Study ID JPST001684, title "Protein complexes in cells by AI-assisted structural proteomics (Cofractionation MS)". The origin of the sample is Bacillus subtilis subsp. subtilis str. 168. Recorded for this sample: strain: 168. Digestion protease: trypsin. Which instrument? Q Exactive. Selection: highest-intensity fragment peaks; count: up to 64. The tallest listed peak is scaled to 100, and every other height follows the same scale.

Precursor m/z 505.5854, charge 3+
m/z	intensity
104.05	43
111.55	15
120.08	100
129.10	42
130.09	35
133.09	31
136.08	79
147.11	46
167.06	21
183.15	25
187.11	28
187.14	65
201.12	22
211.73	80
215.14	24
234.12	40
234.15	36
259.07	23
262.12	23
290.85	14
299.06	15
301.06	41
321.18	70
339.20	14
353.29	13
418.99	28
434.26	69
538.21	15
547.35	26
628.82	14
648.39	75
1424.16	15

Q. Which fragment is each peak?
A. {"147.11": "y1", "234.15": "y2", "321.18": "y3", "434.26": "y4", "547.35": "y5", "648.39": "y6", "262.12": "b2", "129.10": "y1-H2O", "130.09": "y1-NH3", "234.12": "a2", "187.14": "TL-CO internal", "201.12": "LS internal", "215.14": "TL internal", "104.05": "immonium M", "120.08": "immonium F"}

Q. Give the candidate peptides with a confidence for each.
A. NFEM(+15.99)DTLTLLSSK, probability 99%

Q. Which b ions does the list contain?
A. b2.

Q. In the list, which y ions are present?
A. y1, y2, y3, y4, y5 and y6.